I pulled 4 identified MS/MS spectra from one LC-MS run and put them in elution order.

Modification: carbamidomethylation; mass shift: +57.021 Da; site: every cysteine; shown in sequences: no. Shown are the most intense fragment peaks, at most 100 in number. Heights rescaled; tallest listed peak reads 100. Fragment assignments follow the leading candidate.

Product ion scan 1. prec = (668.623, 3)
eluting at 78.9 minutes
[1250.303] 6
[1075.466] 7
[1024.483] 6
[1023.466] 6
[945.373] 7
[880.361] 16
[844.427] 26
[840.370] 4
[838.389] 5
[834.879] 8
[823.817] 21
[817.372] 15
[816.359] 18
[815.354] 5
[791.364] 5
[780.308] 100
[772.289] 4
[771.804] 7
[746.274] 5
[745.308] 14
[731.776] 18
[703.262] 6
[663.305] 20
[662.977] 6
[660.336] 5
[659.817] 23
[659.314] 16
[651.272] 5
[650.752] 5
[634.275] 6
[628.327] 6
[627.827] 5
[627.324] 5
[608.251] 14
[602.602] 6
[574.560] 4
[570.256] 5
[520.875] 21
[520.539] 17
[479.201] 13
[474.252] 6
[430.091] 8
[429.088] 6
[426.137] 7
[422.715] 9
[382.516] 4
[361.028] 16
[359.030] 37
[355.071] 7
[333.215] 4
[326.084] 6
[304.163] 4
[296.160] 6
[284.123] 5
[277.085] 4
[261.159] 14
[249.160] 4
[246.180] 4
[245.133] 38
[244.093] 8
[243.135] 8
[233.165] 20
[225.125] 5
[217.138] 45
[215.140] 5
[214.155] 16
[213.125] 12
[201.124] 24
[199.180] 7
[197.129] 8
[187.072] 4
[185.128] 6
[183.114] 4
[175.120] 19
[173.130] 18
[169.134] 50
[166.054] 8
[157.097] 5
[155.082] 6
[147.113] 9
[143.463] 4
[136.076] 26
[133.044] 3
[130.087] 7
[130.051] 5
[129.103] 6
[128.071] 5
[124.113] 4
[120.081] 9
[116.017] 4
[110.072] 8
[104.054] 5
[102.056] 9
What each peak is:
mz,ion
102.056,E immonium
104.054,M immonium
110.072,H immonium
133.044,C(cam) immonium
175.120,y1
217.138,a2
245.133,b2
479.201,y4
608.251,y5
650.752,y11-H2O(2+)
703.262,y12(2+)
731.776,y13(2+)
745.308,y6
771.804,y14-NH3(2+)
780.308,y14(2+)
823.817,y15(2+)
880.361,y16(2+)
945.373,y8
Proposed peptides:
- LMLSPGSEEDEAHEGCSR: confident
Modifications: only the fixed ones | Molecular formula: C79H126N24O33S2 | Share of listed intensity explained: 33% | Protein match: Synaptotagmin-7 (SYT7, O43581)

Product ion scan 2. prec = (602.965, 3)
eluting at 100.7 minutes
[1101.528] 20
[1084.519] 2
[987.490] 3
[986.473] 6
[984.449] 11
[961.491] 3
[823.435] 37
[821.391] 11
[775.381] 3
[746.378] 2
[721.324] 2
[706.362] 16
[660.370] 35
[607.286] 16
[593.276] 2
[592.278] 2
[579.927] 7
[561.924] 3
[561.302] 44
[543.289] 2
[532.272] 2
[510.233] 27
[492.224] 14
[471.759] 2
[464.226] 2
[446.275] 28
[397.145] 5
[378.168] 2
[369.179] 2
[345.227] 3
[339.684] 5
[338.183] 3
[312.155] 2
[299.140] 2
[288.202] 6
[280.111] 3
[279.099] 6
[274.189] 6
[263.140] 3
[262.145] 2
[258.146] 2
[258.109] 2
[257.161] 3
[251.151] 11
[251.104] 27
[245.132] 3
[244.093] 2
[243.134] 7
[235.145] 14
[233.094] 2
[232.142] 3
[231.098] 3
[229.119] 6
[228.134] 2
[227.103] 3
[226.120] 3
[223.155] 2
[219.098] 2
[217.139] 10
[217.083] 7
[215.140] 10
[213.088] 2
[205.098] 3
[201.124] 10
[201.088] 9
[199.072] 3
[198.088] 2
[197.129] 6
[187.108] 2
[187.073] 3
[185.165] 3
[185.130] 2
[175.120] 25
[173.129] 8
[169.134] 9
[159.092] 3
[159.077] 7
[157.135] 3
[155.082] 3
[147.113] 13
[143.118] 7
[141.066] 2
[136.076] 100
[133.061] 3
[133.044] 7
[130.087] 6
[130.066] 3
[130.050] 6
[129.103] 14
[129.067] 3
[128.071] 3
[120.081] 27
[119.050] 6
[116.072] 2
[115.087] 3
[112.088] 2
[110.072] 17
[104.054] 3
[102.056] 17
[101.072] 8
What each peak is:
mz,ion
110.072,H immonium
112.088,R-NH3 immonium
136.076,Y immonium
169.134,PV-CO internal
175.120,y1
197.129,PV internal
199.072,DT-H2O internal
213.088,DP internal
217.083,DT internal
223.155,a2
235.145,YV-CO internal
251.104,N[Deamidated]Y-CO internal
251.151,b2
257.161,y2-NH3
263.140,YV internal
274.189,y2
279.099,N[Deamidated]Y internal
312.155,DPV internal
338.183,b3
345.227,y3
369.179,GDPV internal
378.168,VN[Deamidated]Y internal
446.275,y4
492.224,b5-H2O
510.233,b5
543.289,y5-H2O
561.302,y5
607.286,b6
660.370,y6
706.362,b7
821.391,b8
823.435,y7
984.449,b9
1101.528,y9
Proposed peptides:
- IHSGDPVN[Deamidated]YYVDTAVR: confident
Modifications: deamidation on N8 | Molecular formula: C80H119N21O27 | Share of listed intensity explained: 62% | Protein match: Small ribosomal subunit protein uS3 (RPS3, P23396)

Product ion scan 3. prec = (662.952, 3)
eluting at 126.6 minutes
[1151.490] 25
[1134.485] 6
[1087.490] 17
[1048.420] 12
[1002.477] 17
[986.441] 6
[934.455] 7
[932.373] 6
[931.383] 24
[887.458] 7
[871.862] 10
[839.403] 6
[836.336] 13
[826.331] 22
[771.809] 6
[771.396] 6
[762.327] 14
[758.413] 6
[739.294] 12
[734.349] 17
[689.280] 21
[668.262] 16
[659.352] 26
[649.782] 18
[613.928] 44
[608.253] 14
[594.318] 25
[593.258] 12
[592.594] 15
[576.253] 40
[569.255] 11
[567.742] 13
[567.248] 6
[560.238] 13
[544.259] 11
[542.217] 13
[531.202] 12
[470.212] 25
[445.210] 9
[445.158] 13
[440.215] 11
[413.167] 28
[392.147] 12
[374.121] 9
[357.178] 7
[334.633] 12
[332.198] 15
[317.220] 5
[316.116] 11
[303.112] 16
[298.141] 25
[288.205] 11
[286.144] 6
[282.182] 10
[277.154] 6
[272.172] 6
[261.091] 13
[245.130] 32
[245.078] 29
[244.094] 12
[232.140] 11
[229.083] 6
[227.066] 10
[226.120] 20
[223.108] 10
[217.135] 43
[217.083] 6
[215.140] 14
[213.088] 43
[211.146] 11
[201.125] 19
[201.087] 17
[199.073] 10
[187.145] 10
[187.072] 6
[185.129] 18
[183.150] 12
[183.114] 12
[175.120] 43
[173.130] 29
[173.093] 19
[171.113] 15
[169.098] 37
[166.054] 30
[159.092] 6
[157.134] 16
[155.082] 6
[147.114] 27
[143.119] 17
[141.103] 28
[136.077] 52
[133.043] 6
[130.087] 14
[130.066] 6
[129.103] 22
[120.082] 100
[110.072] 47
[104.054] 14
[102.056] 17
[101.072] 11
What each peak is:
mz,ion
102.056,E immonium
104.054,M immonium
110.072,H immonium
120.082,F immonium
166.054,y1
217.135,a2
245.130,b2
298.141,PAE internal
303.112,y2
316.116,AED internal
334.633,y5(2+)
374.121,EDE internal
392.147,DEF internal
413.167,PAED internal
445.158,AEDE internal
445.210,b4
470.212,y8(2+)
531.202,y4
542.217,b5-H2O
560.238,b5
567.248,y10-H2O(2+)
567.742,y10-NH3(2+)
576.253,y10(2+)
613.928,y16(3+)
649.782,y11(2+)
668.262,y5
689.280,b6
739.294,y6
762.327,y7-CH4SO
771.809,y13(2+)
826.331,y7
836.336,b7
871.862,y15(2+)
1048.420,b9
1087.490,y10-CH4SO
1134.485,y10-NH3
1151.490,y10
Proposed peptides:
- FPAEDEFPDLSAHNNHM[Oxidation]: confident
Modifications: oxidation on M17 | Molecular formula: C86H119N23O30S | Share of listed intensity explained: 45% | Protein match: Creatine kinase B-type (CKB, P12277)

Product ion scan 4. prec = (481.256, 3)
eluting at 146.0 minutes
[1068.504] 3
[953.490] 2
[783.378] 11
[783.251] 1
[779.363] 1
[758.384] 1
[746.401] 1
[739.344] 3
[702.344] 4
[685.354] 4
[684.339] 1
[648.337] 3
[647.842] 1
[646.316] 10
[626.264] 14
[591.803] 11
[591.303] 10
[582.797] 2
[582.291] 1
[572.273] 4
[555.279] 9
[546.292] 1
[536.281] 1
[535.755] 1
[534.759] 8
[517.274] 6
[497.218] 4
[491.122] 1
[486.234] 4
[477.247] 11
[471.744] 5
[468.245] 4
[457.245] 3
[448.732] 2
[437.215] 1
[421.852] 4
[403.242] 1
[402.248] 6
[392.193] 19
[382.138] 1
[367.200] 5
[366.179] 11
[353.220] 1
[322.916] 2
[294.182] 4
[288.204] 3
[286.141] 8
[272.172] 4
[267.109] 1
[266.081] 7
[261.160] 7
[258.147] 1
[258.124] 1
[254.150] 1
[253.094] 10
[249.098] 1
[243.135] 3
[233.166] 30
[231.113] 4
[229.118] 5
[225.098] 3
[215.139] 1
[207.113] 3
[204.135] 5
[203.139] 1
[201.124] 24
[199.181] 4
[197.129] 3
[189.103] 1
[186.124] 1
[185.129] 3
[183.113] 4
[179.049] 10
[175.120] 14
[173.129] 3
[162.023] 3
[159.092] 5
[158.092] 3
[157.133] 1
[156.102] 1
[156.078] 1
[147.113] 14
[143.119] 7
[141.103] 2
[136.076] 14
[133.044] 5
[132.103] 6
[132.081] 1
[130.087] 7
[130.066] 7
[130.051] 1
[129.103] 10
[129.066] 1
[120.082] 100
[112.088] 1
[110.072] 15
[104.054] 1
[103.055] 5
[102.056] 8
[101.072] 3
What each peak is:
mz,ion
102.056,E immonium
110.072,H immonium
112.088,R-NH3 immonium
120.082,F immonium
158.092,y1-NH3
175.120,y1
201.124,LD-CO internal
229.118,LD internal
233.166,a2
249.098,HE-H2O internal
261.160,b2
267.109,HE internal
286.141,LDG internal
382.138,HED internal
392.193,y6(2+)
402.248,y3
437.215,GLHE internal
448.732,y7(2+)
468.245,y8-H2O(2+)
477.247,y8(2+)
517.274,y4
534.759,y9(2+)
546.292,b5
582.291,y10-H2O(2+)
591.303,y10(2+)
591.803,y10(2+) iso1
646.316,y5
647.842,y11(2+)
783.378,y6
953.490,y8
1068.504,y9
Proposed peptides:
- FLLDGLHEDLNR: confident
Modifications: none | Molecular formula: C64H100N18O20 | Share of listed intensity explained: 55%

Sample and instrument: The material is from Homo sapiens. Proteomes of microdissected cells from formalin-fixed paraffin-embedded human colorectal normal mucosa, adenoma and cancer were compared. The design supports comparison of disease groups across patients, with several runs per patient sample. Experimental condition: material: colorectal tissue, microdissected cells (FFPE); clinical group: cancer. For these spectra the fragmentation method was HCD.